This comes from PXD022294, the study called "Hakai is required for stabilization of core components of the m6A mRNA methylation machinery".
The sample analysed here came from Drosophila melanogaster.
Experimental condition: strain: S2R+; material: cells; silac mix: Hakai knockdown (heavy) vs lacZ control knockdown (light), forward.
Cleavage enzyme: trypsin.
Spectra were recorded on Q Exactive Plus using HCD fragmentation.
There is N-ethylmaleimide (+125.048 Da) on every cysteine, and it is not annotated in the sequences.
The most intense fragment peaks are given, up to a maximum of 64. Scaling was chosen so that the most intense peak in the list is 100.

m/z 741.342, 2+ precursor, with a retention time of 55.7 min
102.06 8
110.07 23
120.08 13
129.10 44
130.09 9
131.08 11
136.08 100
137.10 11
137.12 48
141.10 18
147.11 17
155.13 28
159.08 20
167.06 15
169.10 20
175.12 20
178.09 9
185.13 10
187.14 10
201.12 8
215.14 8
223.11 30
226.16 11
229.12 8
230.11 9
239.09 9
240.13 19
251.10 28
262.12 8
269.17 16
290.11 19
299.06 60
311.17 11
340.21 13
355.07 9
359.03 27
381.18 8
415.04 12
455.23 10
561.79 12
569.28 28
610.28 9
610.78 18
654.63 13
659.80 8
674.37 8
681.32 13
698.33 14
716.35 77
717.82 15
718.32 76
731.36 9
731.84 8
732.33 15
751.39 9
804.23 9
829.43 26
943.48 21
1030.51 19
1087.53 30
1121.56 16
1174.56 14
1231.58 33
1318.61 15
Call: YSGSGSNIFNDANK(+8)
Conf.: almost certain
Alternative assignments: none
Explained intensity: 47%
Bond coverage: 13 of 13
Protein: Gemini, isoform C (gem, A1Z851)
Observed mass: 1480.669 Da
Fragment annotation: 120.08 -> F immonium, 136.08 -> Y immonium, 137.12 -> y1-H2O+, 155.13 -> y1+, 223.11 -> a2+, 251.10 -> b2+, 262.12 -> int FN, 269.17 -> y2+, 290.11 -> b3-H2O+, 340.21 -> y3+, 455.23 -> y4+, 569.28 -> y5+, 659.80 -> y13++, 716.35 -> y6+, 732.33 -> prec-H2O++, 829.43 -> y7+, 943.48 -> y8+, 1030.51 -> y9+, 1087.53 -> y10+, 1174.56 -> y11+, 1231.58 -> y12+, 1318.61 -> y13+